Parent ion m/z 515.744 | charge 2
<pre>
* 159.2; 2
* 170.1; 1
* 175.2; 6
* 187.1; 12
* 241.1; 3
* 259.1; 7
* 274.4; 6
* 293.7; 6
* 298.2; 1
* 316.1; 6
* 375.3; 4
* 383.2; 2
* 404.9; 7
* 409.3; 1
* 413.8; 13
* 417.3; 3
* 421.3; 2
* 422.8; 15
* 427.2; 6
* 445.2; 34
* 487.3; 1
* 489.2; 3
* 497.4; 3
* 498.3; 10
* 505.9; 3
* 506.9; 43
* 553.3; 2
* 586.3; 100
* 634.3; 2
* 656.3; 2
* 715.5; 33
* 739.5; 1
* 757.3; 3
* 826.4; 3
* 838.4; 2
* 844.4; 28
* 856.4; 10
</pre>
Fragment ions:
175.2 → y1
274.4 → y2
375.3 → y3
489.2 → y4
586.3 → y5
293.7 → y5++
715.5 → y6
844.4 → y7
422.8 → y7++
187.1 → b2
316.1 → b3
445.2 → b4
656.3 → b6
757.3 → b7
856.4 → b8
826.4 → y7-H2O
413.8 → y7-H2O++
298.2 → b3-H2O
427.2 → b4-H2O
838.4 → b8-H2O
159.2 → a2
417.3 → a4
506.9 → p-H2O++
Rank 1: GEEEPNTVR (prob. 0.99)
PTMs: none | Theoretical neutral mass: 1029.4727 Da | Matched intensity: 88% | Backbone bonds with an ion: 7 of 8 | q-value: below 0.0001 | Measured neutral mass: 1029.473 Da

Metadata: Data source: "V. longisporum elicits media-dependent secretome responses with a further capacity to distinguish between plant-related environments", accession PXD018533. The sample is from Verticillium longisporum. Sample details: strain: Vl43; material: culture supernatant (exoproteome); medium: simulated xylem medium; time: 4 days in test medium after 4 days pre-culture. Digestion of the proteins employed trypsin. Spectra were acquired by CID fragmentation; the instrument was LTQ Orbitrap Velos. Fragment masses are of low resolution, good to about 0.5 m/z.